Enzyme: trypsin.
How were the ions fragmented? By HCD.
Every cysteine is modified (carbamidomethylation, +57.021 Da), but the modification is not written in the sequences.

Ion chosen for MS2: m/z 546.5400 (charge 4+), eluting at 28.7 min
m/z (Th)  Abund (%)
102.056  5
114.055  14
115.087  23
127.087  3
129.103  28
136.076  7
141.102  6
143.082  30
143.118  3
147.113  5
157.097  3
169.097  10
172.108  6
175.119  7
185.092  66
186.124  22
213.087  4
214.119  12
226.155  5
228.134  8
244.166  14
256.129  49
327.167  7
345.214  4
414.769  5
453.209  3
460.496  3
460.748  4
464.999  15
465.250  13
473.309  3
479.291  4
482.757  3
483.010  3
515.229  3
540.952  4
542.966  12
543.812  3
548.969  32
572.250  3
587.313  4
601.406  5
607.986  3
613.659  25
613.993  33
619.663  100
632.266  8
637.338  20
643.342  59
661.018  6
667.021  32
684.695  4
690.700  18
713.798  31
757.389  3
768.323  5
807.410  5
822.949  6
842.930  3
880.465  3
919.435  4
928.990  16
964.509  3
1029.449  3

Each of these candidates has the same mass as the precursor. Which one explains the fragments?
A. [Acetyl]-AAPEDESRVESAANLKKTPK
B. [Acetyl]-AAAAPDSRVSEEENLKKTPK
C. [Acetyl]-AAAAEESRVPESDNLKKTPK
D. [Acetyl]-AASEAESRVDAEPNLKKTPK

B, sequence [Acetyl]-AAAAPDSRVSEEENLKKTPK. Ion types: b and y; matched: 10 for A, 22 for B, 16 for C and 10 for D.

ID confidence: secure, 99%
Fragment ions:
y1: 147.113
y2: 244.166
y3: 345.214
y4: 473.309
y5: 601.406
y7^2+: 414.769
y8^2+: 479.291
y9^2+: 543.812
y14^2+: 822.949
y14^3+: 548.969
y15^2+: 880.465
y15^3+: 587.313
y16^2+: 928.990
y16^3+: 619.663
y17^2+: 964.509
y17^3+: 643.342
y17^4+: 482.757
y18^3+: 667.021
y19^3+: 690.700
b1: 114.055
b2: 185.092
b3: 256.129
b4: 327.167
y1-H2O: 129.103
y2-H2O: 226.155
a2: 157.097
a3: 228.134
AA-CO internal: 115.087
AP-CO internal: 141.102
AA internal: 143.082
AP internal: 169.097
PD internal: 213.087
AAA internal: 214.119
immonium E: 102.056
y17^4+ 13C: 483.010